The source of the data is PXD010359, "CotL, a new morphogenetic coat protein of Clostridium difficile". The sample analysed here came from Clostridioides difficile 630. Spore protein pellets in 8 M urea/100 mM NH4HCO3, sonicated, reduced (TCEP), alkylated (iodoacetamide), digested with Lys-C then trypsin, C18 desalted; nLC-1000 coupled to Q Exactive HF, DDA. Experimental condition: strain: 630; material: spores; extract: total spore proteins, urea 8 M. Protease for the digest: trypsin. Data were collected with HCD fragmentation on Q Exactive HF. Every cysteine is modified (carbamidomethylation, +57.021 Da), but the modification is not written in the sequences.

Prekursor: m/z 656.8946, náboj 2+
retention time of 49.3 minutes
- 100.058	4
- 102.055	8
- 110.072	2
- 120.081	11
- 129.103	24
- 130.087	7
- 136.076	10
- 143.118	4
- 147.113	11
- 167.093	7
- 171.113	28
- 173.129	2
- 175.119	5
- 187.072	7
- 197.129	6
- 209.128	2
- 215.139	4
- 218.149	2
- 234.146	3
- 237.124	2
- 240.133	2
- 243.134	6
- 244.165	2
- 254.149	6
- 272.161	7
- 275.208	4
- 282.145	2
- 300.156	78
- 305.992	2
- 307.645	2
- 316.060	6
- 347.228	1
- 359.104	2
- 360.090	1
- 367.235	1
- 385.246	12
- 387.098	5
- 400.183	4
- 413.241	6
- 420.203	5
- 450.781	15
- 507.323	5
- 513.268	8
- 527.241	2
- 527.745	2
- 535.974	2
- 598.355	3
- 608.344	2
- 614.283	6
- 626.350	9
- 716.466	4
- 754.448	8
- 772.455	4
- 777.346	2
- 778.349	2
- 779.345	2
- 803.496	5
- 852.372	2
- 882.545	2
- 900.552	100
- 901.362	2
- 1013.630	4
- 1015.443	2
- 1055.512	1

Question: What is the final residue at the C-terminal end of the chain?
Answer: K, that is, lysine.

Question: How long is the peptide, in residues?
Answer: Residues: 12.

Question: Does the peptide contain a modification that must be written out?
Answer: No, nothing to report.

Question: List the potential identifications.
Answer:
#1 LGEIPSSQLLKK - firm

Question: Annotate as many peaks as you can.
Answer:
147.113 y1
275.208 y2
716.466 y6
803.496 y7
900.552 y8
450.781 y8++
1013.630 y9
507.323 y9++
171.113 b2
300.156 b3
413.241 b4
129.103 y1-H2O
130.087 y1-NH3
882.545 y8-H2O
282.145 b3-H2O
143.118 a2
272.161 a3
385.246 a4
187.072 internal-GE
215.139 internal-EI-CO
243.134 internal-EI
400.183 internal-PSSQ
513.268 internal-PSSQL
626.350 internal-PSSQLL
102.055 Imm-E

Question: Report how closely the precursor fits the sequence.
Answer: A theoretical m/z of 656.8954 puts the error at -1.2 ppm.